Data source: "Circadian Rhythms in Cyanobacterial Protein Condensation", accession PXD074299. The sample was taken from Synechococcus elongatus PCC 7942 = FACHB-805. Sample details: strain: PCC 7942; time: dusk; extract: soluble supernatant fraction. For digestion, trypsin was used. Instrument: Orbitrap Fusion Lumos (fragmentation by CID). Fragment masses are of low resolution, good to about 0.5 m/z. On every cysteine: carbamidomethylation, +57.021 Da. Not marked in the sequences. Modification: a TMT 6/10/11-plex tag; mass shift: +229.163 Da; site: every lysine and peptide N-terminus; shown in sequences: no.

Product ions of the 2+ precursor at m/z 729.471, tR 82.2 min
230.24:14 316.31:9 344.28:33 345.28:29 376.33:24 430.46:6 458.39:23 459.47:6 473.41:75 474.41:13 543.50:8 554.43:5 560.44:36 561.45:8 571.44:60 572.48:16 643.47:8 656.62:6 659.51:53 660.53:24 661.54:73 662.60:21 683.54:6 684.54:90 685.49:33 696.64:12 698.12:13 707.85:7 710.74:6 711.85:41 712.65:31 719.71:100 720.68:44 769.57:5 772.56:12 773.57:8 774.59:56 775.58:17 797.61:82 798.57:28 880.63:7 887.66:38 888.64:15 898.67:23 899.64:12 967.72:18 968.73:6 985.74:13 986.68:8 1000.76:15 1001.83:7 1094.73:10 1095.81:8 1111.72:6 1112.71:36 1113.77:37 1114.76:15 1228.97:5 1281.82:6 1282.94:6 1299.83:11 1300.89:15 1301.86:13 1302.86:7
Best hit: DLLLLTSPK
Confidence: almost certain
Molecular formula: C62[13C]8H122N12[15N]2O18 | Monoisotopic mass: 1456.9271 Da | Explained intensity: 64% | Backbone bonds with an ion: 8 of 8 | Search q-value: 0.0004 | Neutral mass: 1456.927 Da
Ions assigned:
230.24 14 ?
316.31 9 ?
344.28 33 ?
345.28 29 b1
376.33 24 y1
430.46 6 a2
458.39 23 b2
459.47 6 b2 M+1
473.41 75 y2
474.41 13 y2 M+1
543.50 8 a3 or y3-NH3
554.43 5 b3-NH3
560.44 36 y3
561.45 8 y3 M+1
571.44 60 b3
572.48 16 b3 M+1
643.47 8 y4-H2O
656.62 6 a4
659.51 53 ?
660.53 24 ?
661.54 73 y4
662.60 21 y4 M+1
683.54 6 ?
684.54 90 b4
685.49 33 b4 M+1
696.64 12 ?
698.12 13 ?
707.85 7 ?
710.74 6 ?
711.85 41 ?
712.65 31 ?
719.71 100 ?
720.68 44 ?
769.57 5 a5
772.56 12 ?
773.57 8 ?
774.59 56 y5
775.58 17 y5 M+1
797.61 82 b5
798.57 28 b5 M+1
880.63 7 b6-H2O
887.66 38 y6
888.64 15 y6 M+1
898.67 23 b6
899.64 12 b6 M+1
967.72 18 b7-H2O
968.73 6 b7-H2O M+1
985.74 13 b7
986.68 8 b7 M+1
1000.76 15 y7
1001.83 7 y7 M+1
1094.73 10 ?
1095.81 8 ?
1111.72 6 ?
1112.71 36 ?
1113.77 37 y8
1114.76 15 y8 M+1
1228.97 5 ?
1281.82 6 ?
1282.94 6 ?
1299.83 11 ?
1300.89 15 ?
1301.86 13 ?
1302.86 7 ?